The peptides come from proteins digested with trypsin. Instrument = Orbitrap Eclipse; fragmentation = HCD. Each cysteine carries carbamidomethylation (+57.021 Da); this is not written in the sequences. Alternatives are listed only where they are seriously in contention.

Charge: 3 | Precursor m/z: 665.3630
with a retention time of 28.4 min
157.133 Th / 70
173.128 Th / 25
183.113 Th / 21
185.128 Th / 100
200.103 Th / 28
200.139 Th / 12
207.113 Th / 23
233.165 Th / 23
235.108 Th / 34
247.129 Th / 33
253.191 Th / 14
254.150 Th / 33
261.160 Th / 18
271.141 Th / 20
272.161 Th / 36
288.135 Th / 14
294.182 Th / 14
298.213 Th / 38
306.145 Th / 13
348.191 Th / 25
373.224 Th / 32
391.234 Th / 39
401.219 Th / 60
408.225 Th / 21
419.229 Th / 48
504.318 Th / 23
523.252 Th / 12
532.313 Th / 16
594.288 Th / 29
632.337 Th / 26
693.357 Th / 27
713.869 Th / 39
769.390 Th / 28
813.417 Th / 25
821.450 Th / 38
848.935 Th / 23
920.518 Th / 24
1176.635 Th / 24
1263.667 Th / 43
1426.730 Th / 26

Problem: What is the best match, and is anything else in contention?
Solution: ALIAAQYSGAQVKVADNFK
How sure: very strong, 99%

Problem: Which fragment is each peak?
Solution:
157.133	a_2
185.128	b_2
200.103	int. AQ
271.141	int. AAQ
294.182	y_2
298.213	b_3
408.225	y_3
523.252	y_4
594.288	y_5
632.337	y_12++
693.357	y_6
713.869	y_13++
769.390	y_14-NH3++
813.417	y_15++
821.450	y_7
848.935	y_16++
920.518	y_8
1176.635	y_11
1263.667	y_12
1426.730	y_13

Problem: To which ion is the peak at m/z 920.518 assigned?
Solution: m/z 920.518 is due to y_8, that is, the last 8 residues (VKVADNFK), charge 1+.

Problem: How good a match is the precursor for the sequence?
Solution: The calculated value is m/z 665.3617, and the resulting error is +2.0 ppm.

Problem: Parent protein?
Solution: Elongation factor 1-gamma (eEF1gamma, Q9NJH0), residues 18 to 36.

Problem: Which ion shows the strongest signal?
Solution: Identity of m/z 185.128: b_2 - the first 2 residues (AL), charge 1+.